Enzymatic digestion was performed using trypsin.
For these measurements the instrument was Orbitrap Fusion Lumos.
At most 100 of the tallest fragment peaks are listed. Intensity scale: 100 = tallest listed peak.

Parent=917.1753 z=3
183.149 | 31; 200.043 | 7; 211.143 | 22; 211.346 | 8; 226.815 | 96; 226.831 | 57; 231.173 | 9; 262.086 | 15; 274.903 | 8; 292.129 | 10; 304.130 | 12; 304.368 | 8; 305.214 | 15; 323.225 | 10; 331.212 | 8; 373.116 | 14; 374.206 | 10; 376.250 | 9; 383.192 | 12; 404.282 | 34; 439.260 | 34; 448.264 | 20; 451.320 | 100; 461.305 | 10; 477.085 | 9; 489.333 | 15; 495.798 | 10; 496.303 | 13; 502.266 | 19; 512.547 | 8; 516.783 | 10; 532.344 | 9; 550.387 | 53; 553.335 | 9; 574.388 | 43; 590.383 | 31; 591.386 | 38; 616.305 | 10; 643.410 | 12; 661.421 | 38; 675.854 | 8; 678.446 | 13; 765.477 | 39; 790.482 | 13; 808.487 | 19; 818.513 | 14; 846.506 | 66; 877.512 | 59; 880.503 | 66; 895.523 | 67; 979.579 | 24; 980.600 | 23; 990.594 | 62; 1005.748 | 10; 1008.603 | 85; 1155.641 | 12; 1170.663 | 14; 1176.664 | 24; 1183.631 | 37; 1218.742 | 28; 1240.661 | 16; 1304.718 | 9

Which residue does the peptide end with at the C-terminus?
K, lysine.

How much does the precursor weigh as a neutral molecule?
The neutral mass is 2748.504 Da, from (m/z − 1.00728) × 3.

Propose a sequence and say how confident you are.
[+304.2071]-VGLSFSLPIYQGGM[+15.9949]VN[+0.9840]SQVK[+304.2071]
Certainty: 99%

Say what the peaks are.
451.32 -> y1 | 1008.60 -> b7 | 895.52 -> b6 | 880.50 -> y5 | 990.59 -> b7-H2O | 877.51 -> b6-H2O | 550.39 -> y2 | 574.39 -> b3 | 765.48 -> y4 | 661.42 -> b4 | 1183.63 -> y8 | 404.28 -> b1 | 183.15 -> internal-LP-CO | 1218.74 -> b9 | 979.58 -> y6 | 211.14 -> internal-LP | 502.27 -> internal-PIYQ | 808.49 -> b5 | 1240.66 -> y9 | 305.21 -> cleaved tag | 262.09 -> internal-GGM[+15.9949] | 790.48 -> b5-H2O | 678.45 -> y3 | 643.41 -> b4-H2O | 304.13 -> internal-GM[+15.9949]V | 374.21 -> internal-PIY | 616.31 -> internal-PIYQGG | 292.13 -> internal-YQ | 461.31 -> b2 | 1304.72 -> y10-CH4SO | 331.21 -> y3-NH3 2+ | 675.85 -> y10-H2O 2+

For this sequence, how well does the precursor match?
The error is +0.8 ppm, given a calculated m/z of 917.1745.

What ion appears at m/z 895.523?
m/z 895.523, ion b6, the first 6 residues (VGLSFS), charge 1+.